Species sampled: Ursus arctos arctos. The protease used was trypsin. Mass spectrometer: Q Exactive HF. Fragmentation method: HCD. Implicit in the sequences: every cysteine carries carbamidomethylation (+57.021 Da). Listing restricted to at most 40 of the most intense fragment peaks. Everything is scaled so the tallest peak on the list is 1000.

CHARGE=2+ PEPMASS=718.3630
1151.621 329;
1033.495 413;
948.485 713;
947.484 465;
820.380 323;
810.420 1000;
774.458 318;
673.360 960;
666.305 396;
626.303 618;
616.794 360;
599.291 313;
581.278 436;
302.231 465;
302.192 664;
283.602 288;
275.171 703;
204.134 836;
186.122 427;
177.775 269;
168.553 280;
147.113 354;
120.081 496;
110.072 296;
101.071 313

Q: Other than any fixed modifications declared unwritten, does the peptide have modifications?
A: None.

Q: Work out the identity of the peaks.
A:
y1+ 147.113
y2+ 204.134
y3+ 275.171
y7+ 673.360
y8+ 810.420
y9+ 947.484
b6+ 626.303
b8+ 820.380
b10+ 1033.495
b11++ 581.278
b12++ 616.794
y2-H2O+ 186.122
Q immonium 101.071
H immonium 110.072
F immonium 120.081

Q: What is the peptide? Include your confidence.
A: FGQGVHHGVNQAGK
Certainty: 99%

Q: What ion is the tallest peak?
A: The identity of the m/z 810.420 peak is y8+: the last 8 residues (HGVNQAGK), charge 1+.